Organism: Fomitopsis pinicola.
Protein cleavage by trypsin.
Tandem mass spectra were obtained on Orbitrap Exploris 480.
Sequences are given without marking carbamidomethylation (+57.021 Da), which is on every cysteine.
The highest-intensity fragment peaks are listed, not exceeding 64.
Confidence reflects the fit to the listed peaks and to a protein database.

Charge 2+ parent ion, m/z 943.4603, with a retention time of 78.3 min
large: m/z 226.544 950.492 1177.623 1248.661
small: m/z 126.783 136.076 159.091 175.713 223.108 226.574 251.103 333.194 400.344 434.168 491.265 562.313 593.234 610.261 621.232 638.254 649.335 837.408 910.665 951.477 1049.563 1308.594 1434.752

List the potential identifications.
YSSNWAGAVLSTSAGTWK - 99%

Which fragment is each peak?
333.194 is y2+, 491.265 is y4+, 649.335 is y6+, 837.408 is y8+, 950.492 is y9+, 1049.563 is y10+, 1177.623 is y12+, 1248.661 is y13+, 1434.752 is y14+, 251.103 is b2+, 638.254 is b5+, 434.168 is b4-H2O+, 621.232 is b5-NH3+, 223.108 is a2+, 610.261 is a5+, 136.076 is Imm-Y, 159.091 is Imm-W

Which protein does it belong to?
Aspergillopepsin (FOMPIDRAFT_1022551, S8FPQ4, Fomitopsis schrenkii), residues 60 to 77.

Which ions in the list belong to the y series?
y2, y4, y6, y8, y9, y10, y12, y13 and y14.

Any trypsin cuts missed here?
Zero.

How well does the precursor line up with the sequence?
A theoretical m/z of 943.4576 puts the error at +2.9 ppm.